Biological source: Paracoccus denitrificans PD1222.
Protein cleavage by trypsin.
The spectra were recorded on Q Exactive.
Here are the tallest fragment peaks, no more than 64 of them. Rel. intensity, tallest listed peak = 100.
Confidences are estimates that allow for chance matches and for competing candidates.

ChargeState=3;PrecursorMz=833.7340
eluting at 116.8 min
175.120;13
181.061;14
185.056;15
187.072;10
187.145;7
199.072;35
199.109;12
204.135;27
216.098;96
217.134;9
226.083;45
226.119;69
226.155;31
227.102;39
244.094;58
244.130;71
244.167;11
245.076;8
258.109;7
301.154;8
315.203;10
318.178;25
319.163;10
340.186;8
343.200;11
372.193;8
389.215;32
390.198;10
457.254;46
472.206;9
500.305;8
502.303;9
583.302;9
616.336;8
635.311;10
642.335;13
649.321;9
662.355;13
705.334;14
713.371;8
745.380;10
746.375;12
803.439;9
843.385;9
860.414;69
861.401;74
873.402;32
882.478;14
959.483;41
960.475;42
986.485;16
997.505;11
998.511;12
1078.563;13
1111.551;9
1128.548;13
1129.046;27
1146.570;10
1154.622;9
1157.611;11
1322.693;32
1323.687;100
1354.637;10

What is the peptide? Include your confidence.
  NEPELKDWLDNWVDENLANGK (0.99)

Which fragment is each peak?
204.135 y2+; 216.098 a2+; 226.083 b2-H2O+; 244.094 b2+; 301.154 y3-NH3+; 318.178 y3+; 340.186 int(PEL); 372.193 y4-NH3+; 389.215 y4+; 472.206 int(DENL); 502.303 y5+; 745.380 y7+; 843.385 y8-NH3+; 860.414 y8+; 959.483 y9+; 1128.548 y19++; 1129.046 y19++ iso1; 1354.637 b11+

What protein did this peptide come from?
Amino acid ABC transporter substrate-binding protein, PAAT family (Pden_4927, A1BBU3), residues 226 to 246.

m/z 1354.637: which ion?
m/z 1354.637 = b11+; the first 11 residues (NEPELKDWLDN), charge 1+.